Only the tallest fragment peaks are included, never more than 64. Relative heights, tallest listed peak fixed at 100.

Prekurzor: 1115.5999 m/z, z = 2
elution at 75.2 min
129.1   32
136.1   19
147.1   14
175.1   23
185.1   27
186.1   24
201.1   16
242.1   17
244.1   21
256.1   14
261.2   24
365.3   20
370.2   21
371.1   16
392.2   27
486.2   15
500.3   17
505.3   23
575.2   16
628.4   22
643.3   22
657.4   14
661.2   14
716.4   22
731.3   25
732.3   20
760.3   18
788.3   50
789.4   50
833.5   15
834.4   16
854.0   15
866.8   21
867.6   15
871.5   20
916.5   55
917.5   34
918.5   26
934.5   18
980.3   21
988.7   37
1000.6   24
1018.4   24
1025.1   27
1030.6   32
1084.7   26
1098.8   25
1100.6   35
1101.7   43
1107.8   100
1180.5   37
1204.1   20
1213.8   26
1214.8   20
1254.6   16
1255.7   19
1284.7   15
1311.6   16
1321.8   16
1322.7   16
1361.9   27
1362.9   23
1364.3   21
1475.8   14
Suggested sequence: ALANESGLNFLAIKGPELMNK
How sure: 0.99
Elemental formula: C99H164N26O30S
Share of listed intensity explained: 32%
Backbone bonds with an ion: 13 of 20
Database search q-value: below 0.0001
Protein match: ATPase family gene 2 protein homolog A (Afg2a, Q3UMC0)
Protein positions: 680-700
Species: Mus musculus
Observed mass: 2229.185 Da
Order not shown by the fragments: A1-L2, E5-G7, L8-F10, A12-I13, P16-E17
Peak identities:
129.1   32 <y1-H2O>
136.1   19 <unassigned>
147.1   14 <y1>
175.1   23 <unassigned>
185.1   27 <b2>
186.1   24 <unassigned>
201.1   16 <unassigned>
242.1   17 <unassigned>
244.1   21 <y2-NH3>
256.1   14 <b3>
261.2   24 <y2>
365.3   20 <unassigned>
370.2   21 <b4>
371.1   16 <unassigned>
392.2   27 <y3>
486.2   15 <unassigned>
500.3   17 <unassigned>
505.3   23 <y4>
575.2   16 <unassigned>
628.4   22 <unassigned>
643.3   22 <b7>
657.4   14 <unassigned>
661.2   14 <unassigned>
716.4   22 <unassigned>
731.3   25 <y6>
732.3   20 <unassigned>
760.3   18 <unassigned>
788.3   50 <y7>
789.4   50 <unassigned>
833.5   15 <unassigned>
834.4   16 <unassigned>
854.0   15 <unassigned>
866.8   21 <unassigned>
867.6   15 <unassigned>
871.5   20 <unassigned>
916.5   55 <y8>
917.5   34 <y8 M+1>
918.5   26 <unassigned>
934.5   18 <unassigned>
980.3   21 <unassigned>
988.7   37 <unassigned>
1000.6   24 <b10-NH3>
1018.4   24 <unassigned>
1025.1   27 <unassigned>
1030.6   32 <unassigned>
1084.7   26 <unassigned>
1098.8   25 <unassigned>
1100.6   35 <y10>
1101.7   43 <unassigned>
1107.8   100 <unassigned>
1180.5   37 <unassigned>
1204.1   20 <unassigned>
1213.8   26 <y11>
1214.8   20 <y11 M+1>
1254.6   16 <unassigned>
1255.7   19 <unassigned>
1284.7   15 <unassigned>
1311.6   16 <unassigned>
1321.8   16 <unassigned>
1322.7   16 <unassigned>
1361.9   27 <unassigned>
1362.9   23 <unassigned>
1364.3   21 <unassigned>
1475.8   14 <unassigned>

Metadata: The sample under study is from Mus musculus. The digesting enzyme was trypsin. Instrument and fragmentation method: Orbitrap Fusion, HCD. Expect fragment mass errors of up to 0.5 m/z.